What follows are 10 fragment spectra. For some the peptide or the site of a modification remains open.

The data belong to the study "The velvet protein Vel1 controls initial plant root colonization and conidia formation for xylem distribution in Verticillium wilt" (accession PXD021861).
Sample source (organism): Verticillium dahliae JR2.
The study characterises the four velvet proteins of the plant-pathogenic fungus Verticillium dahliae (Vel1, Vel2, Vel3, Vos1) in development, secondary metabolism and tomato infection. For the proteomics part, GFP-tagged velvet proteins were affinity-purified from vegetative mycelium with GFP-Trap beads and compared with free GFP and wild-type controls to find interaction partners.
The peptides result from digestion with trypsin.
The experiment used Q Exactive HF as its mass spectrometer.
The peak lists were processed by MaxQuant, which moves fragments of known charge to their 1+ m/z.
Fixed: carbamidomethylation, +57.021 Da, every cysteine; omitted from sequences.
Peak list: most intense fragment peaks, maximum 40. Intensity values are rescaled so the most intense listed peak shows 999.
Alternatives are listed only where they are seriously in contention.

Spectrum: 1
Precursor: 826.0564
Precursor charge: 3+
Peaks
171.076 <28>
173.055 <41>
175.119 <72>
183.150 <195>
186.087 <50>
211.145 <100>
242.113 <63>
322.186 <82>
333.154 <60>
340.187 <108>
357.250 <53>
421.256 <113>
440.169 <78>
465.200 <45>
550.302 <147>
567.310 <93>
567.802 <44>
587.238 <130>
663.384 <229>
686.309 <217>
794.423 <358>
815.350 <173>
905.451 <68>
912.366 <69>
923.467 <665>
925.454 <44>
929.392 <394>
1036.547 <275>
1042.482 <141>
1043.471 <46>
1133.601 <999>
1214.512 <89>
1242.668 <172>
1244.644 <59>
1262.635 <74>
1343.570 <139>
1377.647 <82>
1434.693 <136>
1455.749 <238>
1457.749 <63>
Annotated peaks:
ion	m/z
y9	1133.601
y7	923.467
b8	929.392
y6	794.423
y8	1036.547
y5	663.384
b6	686.309
internal PI-CO	183.150
b7	815.350
y4	550.302
b9	1042.482
b12	1343.570
y12	1434.693
b5	587.238
y3	421.256
internal EPI	340.187
internal PI	211.145
y9++	567.310
b11	1214.512
y2	322.186
b4	440.169
y10	1262.635
y1	175.119
b8-NH3	912.366
y7-H2O	905.451
y10-H2O	1244.644
b8++	465.200
internal GD	173.055
Candidate: NMGHFVENIGDEPIEMLEVFR
Confidence in the match: 99%

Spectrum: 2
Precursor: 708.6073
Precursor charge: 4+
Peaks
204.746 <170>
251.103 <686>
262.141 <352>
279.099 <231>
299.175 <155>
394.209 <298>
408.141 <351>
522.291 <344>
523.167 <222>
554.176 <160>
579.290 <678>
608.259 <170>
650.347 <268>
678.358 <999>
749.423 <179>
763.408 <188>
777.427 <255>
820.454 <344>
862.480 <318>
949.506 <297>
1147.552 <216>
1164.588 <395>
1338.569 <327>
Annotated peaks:
ion	m/z
internal PPAQGQ	579.290
y10	1164.588
y2	262.141
internal DYE	408.141
y7	820.454
y4	522.291
b9	862.480
internal PPAQ	394.209
y8	949.506
y5	650.347
internal DYED	523.167
y10-NH3	1147.552
b8	763.408
y6	749.423
Candidate: IAPPAQGQVVDYEDLANTEAVQFLDK
Confidence in the match: 90%

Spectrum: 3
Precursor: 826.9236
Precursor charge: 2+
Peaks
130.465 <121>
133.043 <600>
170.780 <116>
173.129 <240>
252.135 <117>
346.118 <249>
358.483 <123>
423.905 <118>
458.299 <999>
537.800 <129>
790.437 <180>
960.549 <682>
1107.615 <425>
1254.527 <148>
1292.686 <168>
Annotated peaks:
ion	m/z
y4	458.299
y9	960.549
Imm-C(cam)	133.043
y10	1107.615
internal CGQ	346.118
a2	173.129
y7	790.437
y12	1292.686
Candidate: SLCGQFGIQGFPTLK
Confidence in the match: 90%

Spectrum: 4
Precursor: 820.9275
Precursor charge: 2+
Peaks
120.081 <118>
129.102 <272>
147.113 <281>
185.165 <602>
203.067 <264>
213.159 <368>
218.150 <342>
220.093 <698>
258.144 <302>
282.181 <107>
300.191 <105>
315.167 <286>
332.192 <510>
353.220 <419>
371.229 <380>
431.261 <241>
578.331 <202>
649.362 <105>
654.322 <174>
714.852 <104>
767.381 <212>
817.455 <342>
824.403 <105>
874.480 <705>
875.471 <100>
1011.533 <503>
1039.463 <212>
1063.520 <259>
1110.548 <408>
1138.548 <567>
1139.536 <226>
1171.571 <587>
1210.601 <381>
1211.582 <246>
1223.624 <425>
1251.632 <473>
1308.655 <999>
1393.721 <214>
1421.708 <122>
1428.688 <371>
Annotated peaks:
ion	m/z
y9	874.480
a2	185.165
y11	1171.571
y3	332.192
y10	1011.533
b4-H2O	353.220
b12	1210.601
b4	371.229
y14	1428.688
b2	213.159
y8	817.455
y2	218.150
internal SAV	258.144
y3-NH3	315.167
y1	147.113
y1-H2O	129.102
b11	1063.520
y4	431.261
b7	767.381
y5	578.331
Imm-F	120.081
b3-H2O	282.181
b3	300.191
y6	649.362
b8	824.403
y14++	714.852
Candidate: VISAVCHGPAAFVNAK
Confidence in the match: 90%

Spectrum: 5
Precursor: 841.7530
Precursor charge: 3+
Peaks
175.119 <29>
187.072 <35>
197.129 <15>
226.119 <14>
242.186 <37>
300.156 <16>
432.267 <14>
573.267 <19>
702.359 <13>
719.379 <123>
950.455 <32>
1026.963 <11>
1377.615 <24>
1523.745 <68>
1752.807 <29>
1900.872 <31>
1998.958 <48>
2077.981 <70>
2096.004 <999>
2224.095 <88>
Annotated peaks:
ion	m/z
y18	2096.004
y6	719.379
y19	2224.095
y18-H2O	2077.981
y13	1523.745
y17	1998.958
internal LK	242.186
b2	187.072
y15	1752.807
y1	175.119
internal PVFND	573.267
b3	300.156
internal PV	197.129
y3	432.267
y6-NH3	702.359
Candidate: DALKPVFNDLYNAVEDGTETRR
Confidence in the match: 90%

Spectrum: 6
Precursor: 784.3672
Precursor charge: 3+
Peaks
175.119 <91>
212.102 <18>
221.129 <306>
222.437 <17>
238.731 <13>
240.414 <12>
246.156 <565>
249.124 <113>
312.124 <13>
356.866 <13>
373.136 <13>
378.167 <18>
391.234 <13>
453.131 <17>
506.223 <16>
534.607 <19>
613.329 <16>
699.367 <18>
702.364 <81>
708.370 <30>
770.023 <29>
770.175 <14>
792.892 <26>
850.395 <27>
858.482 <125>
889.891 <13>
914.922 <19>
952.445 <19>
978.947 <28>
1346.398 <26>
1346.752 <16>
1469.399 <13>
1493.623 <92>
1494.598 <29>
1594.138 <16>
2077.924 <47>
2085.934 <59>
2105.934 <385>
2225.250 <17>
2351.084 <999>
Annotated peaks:
ion	m/z
parent	2351.084
y2	246.156
b19	2105.934
a2	221.129
y7	858.482
b2	249.124
b14	1493.623
y1	175.119
y19-NH3	2085.934
y13++	708.370
y18-NH3++	978.947
y16-NH3++	850.395
y15-NH3++	792.892
y17-NH3++	914.922
b3	378.167
y13-H2O++	699.367
b4	506.223
b16++	889.891
internal QED	373.136
Candidate: TFEQEDADRGASADREVVEAR
Confidence in the match: 90%

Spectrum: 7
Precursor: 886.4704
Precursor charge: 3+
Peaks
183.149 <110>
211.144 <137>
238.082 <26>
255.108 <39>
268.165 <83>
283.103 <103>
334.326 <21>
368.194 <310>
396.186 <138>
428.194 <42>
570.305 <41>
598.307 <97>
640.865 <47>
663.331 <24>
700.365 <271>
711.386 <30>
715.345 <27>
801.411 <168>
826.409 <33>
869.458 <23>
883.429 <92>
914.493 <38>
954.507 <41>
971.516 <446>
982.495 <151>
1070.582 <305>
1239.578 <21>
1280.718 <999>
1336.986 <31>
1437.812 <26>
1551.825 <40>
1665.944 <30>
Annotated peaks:
ion	m/z
y12	1280.718
y9	971.516
a5	368.194
y10	1070.582
y6	700.365
y7	801.411
b5	396.186
internal IP	211.144
internal IP-CO	183.149
b4	283.103
internal GIP	268.165
y12++	640.865
internal PAVC	428.194
y15	1551.825
a4	255.108
y8	914.493
Candidate: [Gln->pyro-Glu]-QGGGIPAVCGILDGVPIVGLTPEEVAR
Confidence in the match: 90%

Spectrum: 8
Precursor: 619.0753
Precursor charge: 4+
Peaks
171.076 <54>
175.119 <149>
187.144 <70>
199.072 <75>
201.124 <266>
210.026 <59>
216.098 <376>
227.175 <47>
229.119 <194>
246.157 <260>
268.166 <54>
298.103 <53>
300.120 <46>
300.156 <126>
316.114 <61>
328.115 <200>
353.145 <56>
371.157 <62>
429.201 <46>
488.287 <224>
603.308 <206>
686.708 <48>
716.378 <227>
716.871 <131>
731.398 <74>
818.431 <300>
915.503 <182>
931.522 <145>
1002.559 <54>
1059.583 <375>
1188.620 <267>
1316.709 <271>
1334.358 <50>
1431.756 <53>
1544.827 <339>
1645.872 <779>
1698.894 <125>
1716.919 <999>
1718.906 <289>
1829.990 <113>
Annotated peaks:
ion	m/z
y16	1716.919
y15	1645.872
b2	216.098
y10	1059.583
y14	1544.827
y7	818.431
y12	1316.709
y11	1188.620
internal LS	201.124
y2	246.157
y13++	716.378
y4	488.287
y5	603.308
b3-NH3	328.115
internal DL	229.119
y17++	915.503
y1	175.119
y8	931.522
internal ADL	300.156
y16-H2O	1698.894
y17	1829.990
b2-NH3	199.072
y6	731.398
internal EAD	316.114
y9	1002.559
y13	1431.756
internal EAD-H2O	298.103
y19+++	686.708
internal LL	227.175
internal EADL	429.201
Candidate: TNEADLLATIDKEGALSKDLEAR
Confidence in the match: 99%

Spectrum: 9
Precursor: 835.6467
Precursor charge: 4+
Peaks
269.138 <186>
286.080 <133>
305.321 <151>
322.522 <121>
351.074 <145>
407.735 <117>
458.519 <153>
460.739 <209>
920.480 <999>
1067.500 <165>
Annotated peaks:
ion	m/z
y8	920.480
y8++	460.739
Candidate: LM[Oxidation]GSLAASSFVGKDENGVEGCFFPFSDLSVR
Confidence in the match: 60%

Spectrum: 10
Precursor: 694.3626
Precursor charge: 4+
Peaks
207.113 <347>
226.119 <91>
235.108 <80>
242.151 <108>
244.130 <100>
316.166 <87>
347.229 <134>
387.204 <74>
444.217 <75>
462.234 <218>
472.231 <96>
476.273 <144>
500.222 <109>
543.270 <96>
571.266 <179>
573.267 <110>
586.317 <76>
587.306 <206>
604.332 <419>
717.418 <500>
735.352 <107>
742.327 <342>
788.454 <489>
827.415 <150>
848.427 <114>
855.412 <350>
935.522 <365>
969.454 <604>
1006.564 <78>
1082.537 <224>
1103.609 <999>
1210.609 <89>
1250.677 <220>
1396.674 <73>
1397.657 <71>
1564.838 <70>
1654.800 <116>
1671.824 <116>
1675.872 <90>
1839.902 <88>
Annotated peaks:
ion	m/z
y10	1103.609
b10	969.454
y6	717.418
y7	788.454
y5	604.332
y8	935.522
b9	855.412
a2	207.113
b8	742.327
b11	1082.537
y11	1250.677
internal ADKF	462.234
y5-NH3	587.306
b6	571.266
b16-H2O++	827.415
y4	476.273
y3	347.229
b16-NH3	1654.800
b16	1671.824
b5	500.222
internal LQ	242.151
internal DK	244.130
a6	543.270
a5	472.231
y15-NH3	1675.872
b12	1210.609
b18	1839.902
internal FPA	316.166
b2	235.108
y9	1006.564
y5-H2O	586.317
internal PAFA	387.204
b14	1396.674
y14	1564.838
Candidate: SFGAHAGNLNLQADKFPAFAIQETVK
Confidence in the match: 99%